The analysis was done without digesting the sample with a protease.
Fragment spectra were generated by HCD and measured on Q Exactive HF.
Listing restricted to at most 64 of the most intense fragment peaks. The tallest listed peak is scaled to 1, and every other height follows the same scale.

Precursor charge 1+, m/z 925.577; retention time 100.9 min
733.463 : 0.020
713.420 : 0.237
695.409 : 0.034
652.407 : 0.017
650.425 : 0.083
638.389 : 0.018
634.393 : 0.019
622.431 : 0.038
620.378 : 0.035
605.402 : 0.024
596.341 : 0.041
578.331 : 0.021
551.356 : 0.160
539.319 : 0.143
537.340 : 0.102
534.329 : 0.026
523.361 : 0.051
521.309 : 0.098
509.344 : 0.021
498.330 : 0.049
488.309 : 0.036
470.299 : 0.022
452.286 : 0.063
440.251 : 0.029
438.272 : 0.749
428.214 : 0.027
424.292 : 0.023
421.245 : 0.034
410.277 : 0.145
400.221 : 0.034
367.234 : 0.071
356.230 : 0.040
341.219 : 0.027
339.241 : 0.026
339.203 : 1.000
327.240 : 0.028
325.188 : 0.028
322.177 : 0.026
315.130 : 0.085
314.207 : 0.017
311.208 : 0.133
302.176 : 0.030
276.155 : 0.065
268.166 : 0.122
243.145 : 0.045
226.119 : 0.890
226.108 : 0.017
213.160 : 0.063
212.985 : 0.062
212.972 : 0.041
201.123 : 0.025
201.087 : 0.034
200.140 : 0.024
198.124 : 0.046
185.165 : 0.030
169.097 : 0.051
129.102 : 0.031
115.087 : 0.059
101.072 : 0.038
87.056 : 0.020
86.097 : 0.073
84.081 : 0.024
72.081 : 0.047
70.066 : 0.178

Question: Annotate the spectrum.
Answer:
y3 +TGV	276.155
y5 +IV	488.309
y7 +PQ	713.420
b2 +VL	213.160
b4 +PQ	438.272
b5 +I	551.356
b6 +V	650.425
y5-H2O	470.299
y7-H2O	695.409
b4-NH3	421.245
b5-NH3	534.329
b7-H2O	733.463
a2	185.165
a4	410.277
a5	523.361
a6	622.431
internal IVT	314.207
internal LPQ	339.203
internal QIV	341.219
internal LPQI	452.286
internal PQIVT	539.319
internal PQIVTG	596.341
Imm-P	70.066
Imm-V	72.081
Imm-L/I	86.097
Imm-Q	101.072

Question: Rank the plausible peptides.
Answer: VLPQIVTGV (95%)

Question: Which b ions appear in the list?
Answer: b2, b4, b5 and b6.

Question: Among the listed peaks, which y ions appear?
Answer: y3, y5 and y7.